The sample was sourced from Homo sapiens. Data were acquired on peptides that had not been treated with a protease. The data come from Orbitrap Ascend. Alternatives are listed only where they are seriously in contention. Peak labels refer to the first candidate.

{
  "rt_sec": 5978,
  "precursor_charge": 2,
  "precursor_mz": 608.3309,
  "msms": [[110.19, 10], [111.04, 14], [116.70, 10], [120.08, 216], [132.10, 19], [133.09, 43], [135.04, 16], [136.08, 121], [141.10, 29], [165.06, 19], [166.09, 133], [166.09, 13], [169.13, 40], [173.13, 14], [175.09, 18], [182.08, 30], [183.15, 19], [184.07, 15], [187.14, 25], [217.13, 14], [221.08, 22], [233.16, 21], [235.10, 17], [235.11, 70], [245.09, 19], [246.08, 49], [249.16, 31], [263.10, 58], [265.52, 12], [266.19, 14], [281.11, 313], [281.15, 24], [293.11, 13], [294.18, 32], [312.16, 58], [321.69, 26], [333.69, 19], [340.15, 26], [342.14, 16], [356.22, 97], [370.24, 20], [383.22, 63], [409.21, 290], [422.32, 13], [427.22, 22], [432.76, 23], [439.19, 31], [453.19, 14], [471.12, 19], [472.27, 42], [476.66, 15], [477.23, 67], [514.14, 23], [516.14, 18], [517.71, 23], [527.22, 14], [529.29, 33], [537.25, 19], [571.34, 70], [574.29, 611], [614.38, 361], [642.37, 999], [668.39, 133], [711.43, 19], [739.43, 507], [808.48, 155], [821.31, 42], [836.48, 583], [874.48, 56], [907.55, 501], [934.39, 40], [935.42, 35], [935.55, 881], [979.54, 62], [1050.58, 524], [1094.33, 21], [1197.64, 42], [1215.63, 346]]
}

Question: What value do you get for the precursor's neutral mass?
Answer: Computed: 1214.647 Da. Method: (m/z − 1.00728) × 2.

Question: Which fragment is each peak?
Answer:
ion	m/z
imm F	120.08
a2	141.10
y1	166.09
y2-H2O	263.10
y2	281.11
internal-PPV	294.18
internal-PVD	312.16
b6++	321.69
internal-PPVD	409.21
b4	472.27
y4	477.23
b5	529.29
internal-PFRGL	571.34
y5	574.29
a6	614.38
b6	642.37
internal-PFRGLP	668.39
a7	711.43
b7	739.43
a8	808.48
b8	836.48
a9	907.55
b9	935.55
b10	1050.58

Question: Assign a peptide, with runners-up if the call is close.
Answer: APFRGLPPVDF
Estimated probability: 99%

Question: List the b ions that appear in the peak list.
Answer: b4, b5, b6, b7, b8, b9 and b10.

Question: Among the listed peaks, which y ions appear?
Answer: y1, y2, y4 and y5.

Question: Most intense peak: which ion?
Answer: At m/z 642.37: b6, corresponding to the first 6 residues (APFRGL), charge 1+.

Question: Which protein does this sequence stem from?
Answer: Mannosyl-oligosaccharide 1,2-alpha-mannosidase IA (MAN1A1, P33908), residues 166 to 176.